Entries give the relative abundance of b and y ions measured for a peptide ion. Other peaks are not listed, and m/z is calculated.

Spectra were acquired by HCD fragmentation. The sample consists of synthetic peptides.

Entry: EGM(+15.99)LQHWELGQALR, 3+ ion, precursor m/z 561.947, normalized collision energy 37
175.119 29 y1
180.124 1 y3++
187.071 3 b2
272.664 1 y5++
288.203 9 y2
329.206 1 y6++
334.107 5 b3
359.240 26 y3
449.697 1 b7++
486.767 1 y8++
487.299 18 y4
544.320 100 y5
555.296 18 y9++
619.325 1 y10++
657.404 59 y6
675.867 2 y11++
712.308 1 b6
749.385 1 y12++
777.896 1 y13++
786.447 34 y7
898.388 1 b7
972.526 28 y8
1027.430 1 b8
1109.585 6 y9
1237.644 1 y10

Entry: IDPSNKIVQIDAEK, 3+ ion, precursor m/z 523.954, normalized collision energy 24
147.113 1 y1
229.118 21 b2
276.155 1 y2
347.193 1 y3
352.185 1 y6++
384.716 1 b7++
401.719 1 y7++
434.250 1 b8++
462.219 2 y4
498.280 1 b9++
522.308 1 y9++
575.304 2 y5
579.330 2 y10++
622.846 6 y11++
655.341 1 b6
671.372 100 y12++
703.362 3 y6
728.886 14 y13++
768.425 1 b7
802.430 4 y7
867.493 1 b8
915.515 2 y8
995.552 1 b9
1043.609 1 y9

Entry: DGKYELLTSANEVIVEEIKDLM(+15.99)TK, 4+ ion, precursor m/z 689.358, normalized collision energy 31
147.113 5 y1
173.056 1 b2
248.160 9 y2
301.151 6 b3
353.674 3 b6++
376.205 2 y6++
395.196 6 y3
410.216 8 b7++
432.747 2 y7++
445.579 1 y11+++
460.740 14 b8++
464.214 6 b4
497.268 3 y8++
504.256 1 b9++
508.280 18 y4
539.774 1 b10++
561.789 10 y9++
593.257 26 b5
611.323 29 y10++
612.320 8 y16+++
623.307 15 y5
661.317 9 b12++
667.865 53 y11++
706.341 100 b6
717.400 45 y12++
751.402 16 y6
781.921 23 y13++
787.413 3 b21+++
819.425 43 b7
838.942 42 y14++
861.459 1 y22+++
864.486 11 y7
874.461 26 y15++
880.466 2 y23+++
917.977 24 y16++
920.472 9 b8
968.501 23 y17++
993.529 11 y8
1007.504 3 b9
1025.043 3 y18++
1078.542 4 b10
1081.585 2 y19++
1122.571 22 y9
1192.584 2 b11
1221.640 23 y10
1334.724 17 y11
1433.792 2 y12

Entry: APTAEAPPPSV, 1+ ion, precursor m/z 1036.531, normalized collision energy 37
118.086 1 y1
169.097 5 b2
205.118 4 y2
270.145 7 b3
302.171 26 y3
341.182 3 b4
399.224 100 y4
470.225 9 b5
496.277 45 y5
541.262 2 b6
638.314 1 b7
735.367 1 b8

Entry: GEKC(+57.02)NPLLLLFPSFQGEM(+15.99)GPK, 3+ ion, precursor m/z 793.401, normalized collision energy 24
147.113 1 y1
187.071 1 b2
244.166 1 y2
301.187 2 y3
315.166 1 b3
343.650 1 b6++
381.676 1 y7++
400.192 3 b7++
448.222 4 y4
455.210 1 y8++
456.734 17 b8++
475.197 1 b4
513.276 44 b9++
547.253 72 y10++
569.818 34 b10++
577.265 1 y5
589.240 3 b5
620.787 30 y11++
634.286 8 y6
643.352 16 b11++
677.329 1 y12++
686.293 1 b6
691.879 1 b12++
733.871 2 y13++
735.395 1 b13++
762.345 6 y7
790.413 1 y14++
799.377 4 b7
808.929 1 b14++
872.958 1 b15++
901.469 1 b16++
909.413 5 y8
912.461 11 b8
996.445 8 y9
1025.545 17 b9
1039.508 1 b18++
1093.498 100 y10
1138.629 18 b10
1240.567 25 y11
1285.697 17 b11
1353.651 5 y12
1466.735 1 y13

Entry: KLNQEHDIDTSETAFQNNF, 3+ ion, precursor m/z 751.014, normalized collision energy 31
166.086 27 y1
242.186 4 b2
280.129 29 y2
356.229 3 b3
375.698 8 b6++
394.172 14 y3
433.212 46 b7++
484.288 4 b4
489.754 13 b8++
522.231 13 y4
547.267 45 b9++
597.791 28 b10++
613.330 10 b5
641.307 24 b11++
669.299 5 y5
705.828 52 b12++
750.389 16 b6
756.352 81 b13++
791.871 100 b14++
865.405 54 b15++
865.416 54 b7
929.434 15 b16++
970.427 2 y8
978.500 21 b8
986.456 3 b17++
1043.477 2 b18++
1093.527 22 b9
1194.575 9 b10
1281.607 7 b11
1410.650 7 b12
1511.697 3 b13
1582.734 8 b14
1729.803 3 b15

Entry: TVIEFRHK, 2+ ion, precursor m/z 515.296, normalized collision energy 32
147.113 6 y1
201.123 57 b2
284.172 4 y2
294.174 1 y4++
314.207 5 b3
358.696 3 y5++
415.238 47 y6++
440.273 4 y3
442.243 1 b7++
443.250 2 b4
464.772 9 y7++
587.341 34 y4
716.384 52 y5
746.420 6 b6
829.468 100 y6
883.478 4 b7
928.536 2 y7

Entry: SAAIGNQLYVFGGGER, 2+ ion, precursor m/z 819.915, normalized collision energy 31
159.076 23 b2
175.119 15 y1
230.114 88 b3
343.198 11 b4
418.204 10 y4
475.226 39 y5
514.262 4 b6
622.294 65 y6
642.321 10 b7
721.363 58 y7
740.881 4 y14++
755.405 7 b8
884.426 89 y8
997.510 57 y9
1125.569 27 y10
1239.612 23 y11
1296.633 100 y12
1409.717 9 y13